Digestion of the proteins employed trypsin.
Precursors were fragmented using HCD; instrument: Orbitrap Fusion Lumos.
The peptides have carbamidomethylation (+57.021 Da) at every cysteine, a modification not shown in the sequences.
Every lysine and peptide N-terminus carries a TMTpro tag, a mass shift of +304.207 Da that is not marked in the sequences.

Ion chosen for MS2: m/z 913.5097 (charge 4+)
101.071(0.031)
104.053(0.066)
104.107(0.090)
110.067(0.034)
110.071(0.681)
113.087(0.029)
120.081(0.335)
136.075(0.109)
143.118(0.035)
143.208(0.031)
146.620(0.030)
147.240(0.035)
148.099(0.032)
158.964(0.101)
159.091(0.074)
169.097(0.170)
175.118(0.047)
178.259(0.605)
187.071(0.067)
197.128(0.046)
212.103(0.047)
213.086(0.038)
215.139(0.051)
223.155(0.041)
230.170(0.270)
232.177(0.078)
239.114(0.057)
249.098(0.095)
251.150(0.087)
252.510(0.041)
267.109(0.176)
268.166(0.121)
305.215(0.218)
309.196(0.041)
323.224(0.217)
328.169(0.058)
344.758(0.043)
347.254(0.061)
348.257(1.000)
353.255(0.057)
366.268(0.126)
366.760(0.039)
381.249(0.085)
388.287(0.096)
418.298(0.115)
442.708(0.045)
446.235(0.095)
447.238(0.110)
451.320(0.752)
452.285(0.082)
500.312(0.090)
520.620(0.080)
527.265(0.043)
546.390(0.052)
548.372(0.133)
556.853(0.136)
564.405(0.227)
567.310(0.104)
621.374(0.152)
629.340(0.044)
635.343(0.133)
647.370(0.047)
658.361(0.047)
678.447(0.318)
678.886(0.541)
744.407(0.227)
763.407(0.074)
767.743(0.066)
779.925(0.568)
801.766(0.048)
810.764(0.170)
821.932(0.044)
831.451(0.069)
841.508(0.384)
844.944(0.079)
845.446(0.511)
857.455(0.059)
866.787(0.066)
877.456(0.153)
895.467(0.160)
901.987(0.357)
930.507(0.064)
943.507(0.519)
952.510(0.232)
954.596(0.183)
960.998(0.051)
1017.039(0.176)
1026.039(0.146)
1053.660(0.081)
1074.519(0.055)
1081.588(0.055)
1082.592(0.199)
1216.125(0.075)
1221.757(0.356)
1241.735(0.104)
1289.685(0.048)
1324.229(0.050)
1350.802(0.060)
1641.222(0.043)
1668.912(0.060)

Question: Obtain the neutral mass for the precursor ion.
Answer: Neutral mass: 3650.010 Da; formula: (m/z − 1.00728) × 4.

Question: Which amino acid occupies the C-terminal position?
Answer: Residue: lysine (K).

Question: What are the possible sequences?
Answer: FDKIEDMAMLTFLHEPAVLYNLK
P(correct): 0.99
Alternative assignments: nothing close

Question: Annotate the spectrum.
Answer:
| m/z | ion |
|---|---|
| 104.053 | Imm-M |
| 110.071 | Imm-H |
| 120.081 | Imm-F |
| 136.075 | Imm-Y |
| 169.097 | int. PA |
| 197.128 | int. LT-H2O |
| 215.139 | int. LT |
| 223.155 | int. LH-CO |
| 239.114 | int. HE-CO |
| 249.098 | int. HE-H2O |
| 251.150 | int. LH |
| 267.109 | int. HE |
| 268.166 | int. PAV |
| 305.215 | intact tag |
| 381.249 | int. PAVL |
| 451.320 | y1 |
| 452.285 | b1 |
| 500.312 | b3 2+ |
| 527.265 | int. FLHE |
| 546.390 | y2-H2O |
| 556.853 | b4 2+ |
| 564.405 | y2 |
| 567.310 | b2 |
| 621.374 | b5 2+ |
| 658.361 | int. PAVLYN |
| 678.447 | y3 |
| 678.886 | b6 2+ |
| 744.407 | b7 2+ |
| 767.743 | b14 3+ |
| 779.925 | b8 2+ |
| 810.764 | b15 3+ |
| 841.508 | y4 |
| 845.446 | b9 2+ |
| 866.787 | b17 3+ |
| 901.987 | b10 2+ |
| 943.507 | b11-H2O 2+ |
| 952.510 | b11 2+ |
| 954.596 | y5 |
| 1017.039 | b12-H2O 2+ |
| 1026.039 | b12 2+ |
| 1053.660 | y6 |
| 1082.592 | b13 2+ |
| 1221.757 | y8 |
| 1241.735 | b5 |
| 1350.802 | y9 |

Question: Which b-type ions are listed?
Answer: b1, b2, b3, b4, b5, b6, b7, b8, b9, b10, b11, b12, b13, b14, b15 and b17.